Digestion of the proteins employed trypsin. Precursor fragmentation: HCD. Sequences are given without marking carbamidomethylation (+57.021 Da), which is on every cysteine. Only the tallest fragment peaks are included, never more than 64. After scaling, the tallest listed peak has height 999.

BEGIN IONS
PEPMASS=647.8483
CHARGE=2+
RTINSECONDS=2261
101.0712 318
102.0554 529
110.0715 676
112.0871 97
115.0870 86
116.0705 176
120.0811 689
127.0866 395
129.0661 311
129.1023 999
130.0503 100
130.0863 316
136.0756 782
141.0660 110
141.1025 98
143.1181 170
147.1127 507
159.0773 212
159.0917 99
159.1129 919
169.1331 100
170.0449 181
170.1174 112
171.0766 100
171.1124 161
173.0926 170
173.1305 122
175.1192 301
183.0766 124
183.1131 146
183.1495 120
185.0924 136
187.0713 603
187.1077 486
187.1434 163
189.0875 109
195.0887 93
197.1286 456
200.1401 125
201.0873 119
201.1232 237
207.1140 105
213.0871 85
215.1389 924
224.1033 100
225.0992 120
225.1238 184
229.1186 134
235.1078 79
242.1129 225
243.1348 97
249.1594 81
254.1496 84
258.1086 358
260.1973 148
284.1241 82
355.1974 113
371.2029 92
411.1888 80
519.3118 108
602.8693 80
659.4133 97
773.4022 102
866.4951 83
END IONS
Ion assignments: a1 (102.0554), y1-H2O (129.1023), y1-NH3 (130.0863), Y immonium (136.0756), y1 (147.1127), a2 (215.1389), b2-H2O (225.1238), b2 (243.1348), internal-GEA (258.1086), y2 (260.1973), b4-H2O (411.1888), y5 (519.3118), y8 (866.4951)
Call: EIGEAYLGTTIK (confidence 90%)
Molecular formula: C58H95N13O20
Calculated monoisotopic mass: 1293.6816 Da
Error: +0.3 ppm
Neutral mass: 1293.682 Da